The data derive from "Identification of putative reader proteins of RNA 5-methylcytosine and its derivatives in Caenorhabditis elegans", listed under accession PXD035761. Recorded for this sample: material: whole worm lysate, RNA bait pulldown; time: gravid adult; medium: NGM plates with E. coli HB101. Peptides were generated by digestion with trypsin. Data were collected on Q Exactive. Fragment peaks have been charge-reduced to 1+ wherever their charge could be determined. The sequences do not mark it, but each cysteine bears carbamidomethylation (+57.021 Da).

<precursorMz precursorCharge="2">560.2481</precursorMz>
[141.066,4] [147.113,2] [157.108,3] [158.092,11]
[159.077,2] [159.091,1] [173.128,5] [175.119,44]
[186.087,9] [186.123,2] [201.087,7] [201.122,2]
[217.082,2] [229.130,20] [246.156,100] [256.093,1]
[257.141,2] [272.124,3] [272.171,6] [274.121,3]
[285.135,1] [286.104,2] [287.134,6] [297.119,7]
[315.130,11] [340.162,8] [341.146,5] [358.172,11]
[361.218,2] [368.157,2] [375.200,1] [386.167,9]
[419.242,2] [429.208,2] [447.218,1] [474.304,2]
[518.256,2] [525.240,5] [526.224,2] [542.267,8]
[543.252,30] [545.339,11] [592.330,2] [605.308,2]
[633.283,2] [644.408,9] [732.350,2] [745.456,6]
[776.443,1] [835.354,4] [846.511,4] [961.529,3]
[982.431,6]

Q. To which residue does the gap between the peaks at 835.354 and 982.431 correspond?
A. That is a gap of 147.077, so it matches phenylalanine (F) (residue mass 147.068).

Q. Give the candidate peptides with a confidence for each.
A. HFDDADLMR (confidence 99%)

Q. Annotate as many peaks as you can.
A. 157.108 is y1-H2O, 158.092 is y1-NH3, 175.119 is y1, 257.141 is a2, 285.135 is b2, 419.242 is y3, 605.308 is y5, 835.354 is y7, 982.431 is y8

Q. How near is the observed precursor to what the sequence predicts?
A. Error in ppm: +0.1 (calculated m/z 560.2480).

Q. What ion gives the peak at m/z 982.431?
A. Ion y8 is the peak at m/z 982.431: the last 8 residues (FDDADLMR), charge 1+.

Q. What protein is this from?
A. Ribosomal RNA processing protein 1 homolog (rrp-1, Q18674), residues 43 to 51.